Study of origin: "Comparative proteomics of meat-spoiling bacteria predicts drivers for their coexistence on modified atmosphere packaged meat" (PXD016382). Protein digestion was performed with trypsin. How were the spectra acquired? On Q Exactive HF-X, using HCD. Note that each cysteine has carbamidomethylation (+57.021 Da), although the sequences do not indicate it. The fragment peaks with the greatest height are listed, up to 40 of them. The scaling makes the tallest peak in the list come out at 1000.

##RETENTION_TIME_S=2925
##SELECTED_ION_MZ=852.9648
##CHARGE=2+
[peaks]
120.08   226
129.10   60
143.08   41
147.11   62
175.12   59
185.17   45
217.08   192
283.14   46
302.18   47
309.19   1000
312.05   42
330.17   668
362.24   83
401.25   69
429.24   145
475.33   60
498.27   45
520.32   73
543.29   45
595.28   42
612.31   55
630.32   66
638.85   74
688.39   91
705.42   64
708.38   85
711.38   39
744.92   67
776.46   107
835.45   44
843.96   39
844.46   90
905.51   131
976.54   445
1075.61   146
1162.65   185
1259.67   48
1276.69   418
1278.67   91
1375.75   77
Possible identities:
1. TDLVNSVAEATELSKK (secure)
Theoretical neutral mass: 1703.8941 Da | Intensity explained: 66% | From protein: HU family DNA-binding protein (hbs, A0A1D2JWY2) | Protein positions: 5-20 | Stretches of unproven order: T1-D2, T11-E12, S14-K15
Marked peaks: 147.11 [y1], 362.24 [y3], 475.33 [y4], 705.42 [y6], 776.46 [y7], 905.51 [y8], 976.54 [y9], 1075.61 [y10], 1162.65 [y11], 1276.69 [y12], 638.85 [y12++], 1375.75 [y13], 744.92 [y14++], 217.08 [b2], 330.17 [b3], 429.24 [b4], 543.29 [b5], 630.32 [b6], 129.10 [y1-H2O], 688.39 [y6-NH3], 1259.67 [y12-NH3], 612.31 [b6-H2O], 711.38 [b7-H2O], 302.18 [a3], 401.25 [a4], 843.96 [prec-H2O++], 844.46 [prec-NH3++]